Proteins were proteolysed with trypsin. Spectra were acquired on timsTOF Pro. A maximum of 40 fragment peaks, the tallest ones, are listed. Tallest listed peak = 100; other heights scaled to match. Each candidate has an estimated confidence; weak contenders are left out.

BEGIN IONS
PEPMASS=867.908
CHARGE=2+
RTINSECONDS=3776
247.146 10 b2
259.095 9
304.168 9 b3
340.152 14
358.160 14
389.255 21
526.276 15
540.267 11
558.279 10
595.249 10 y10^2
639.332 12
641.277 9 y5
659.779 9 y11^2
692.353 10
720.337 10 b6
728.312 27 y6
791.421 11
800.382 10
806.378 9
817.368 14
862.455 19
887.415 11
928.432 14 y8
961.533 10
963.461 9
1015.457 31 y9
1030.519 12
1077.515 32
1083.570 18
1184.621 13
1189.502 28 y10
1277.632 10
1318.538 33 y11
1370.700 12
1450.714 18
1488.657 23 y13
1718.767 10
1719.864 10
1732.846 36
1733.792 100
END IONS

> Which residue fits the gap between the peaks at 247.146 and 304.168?
gap=57.022; residue=glycine (G); residue mass=57.021

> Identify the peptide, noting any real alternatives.
VFGIEC[Propionamide]SSISDYSEK
ID confidence: secure, 99%

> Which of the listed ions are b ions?
b2, b3 and b6.

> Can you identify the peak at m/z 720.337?
You are looking at b6 at m/z 720.337, which corresponds to the first 6 residues (VFGIEC), charge 1+.

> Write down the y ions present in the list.
y5, y6, y8, y9, y10, y11 and y13.